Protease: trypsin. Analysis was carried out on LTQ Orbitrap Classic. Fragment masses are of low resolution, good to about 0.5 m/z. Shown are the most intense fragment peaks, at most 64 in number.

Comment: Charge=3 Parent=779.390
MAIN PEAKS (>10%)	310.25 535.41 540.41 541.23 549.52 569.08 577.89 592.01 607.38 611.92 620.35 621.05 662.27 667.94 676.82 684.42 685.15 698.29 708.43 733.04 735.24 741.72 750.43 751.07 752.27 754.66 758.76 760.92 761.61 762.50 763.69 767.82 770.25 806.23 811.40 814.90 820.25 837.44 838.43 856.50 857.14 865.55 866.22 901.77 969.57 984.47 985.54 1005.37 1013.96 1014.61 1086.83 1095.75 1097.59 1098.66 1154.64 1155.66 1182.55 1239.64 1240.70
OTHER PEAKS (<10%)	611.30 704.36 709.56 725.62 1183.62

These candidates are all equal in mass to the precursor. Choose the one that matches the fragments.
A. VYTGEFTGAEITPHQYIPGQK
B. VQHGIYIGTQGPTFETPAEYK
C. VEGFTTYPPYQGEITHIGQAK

(B)
Series b and y, matched ions: 5 for A, 28 for B and 5 for C.

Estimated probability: 99%
Peaks accounted for:
310.25	y2+
607.38	y5+
708.43	y6+
837.44	y7+
984.47	y8+
1182.55	y10+
592.01	y10++
1239.64	y11+
620.35	y11++
684.42	y12++
763.69	y14++
901.77	y16++
535.41	b5+
698.29	b6+
811.40	b7+
969.57	b9+
1097.59	b10+
549.52	b10++
1154.64	b11+
577.89	b11++
676.82	b13++
750.43	b14++
814.90	b15++
865.55	b16++
1013.96	b19++
1095.75	b20++
540.41	b10-H2O++
667.94	b13-H2O++
856.50	b16-H2O++
709.56	y6+ 13C
838.43	y7+ 13C
985.54	y8+ 13C
1098.66	b10+ 13C
1155.66	b11+ 13C
1183.62	y10+ 13C
1240.70	y11+ 13C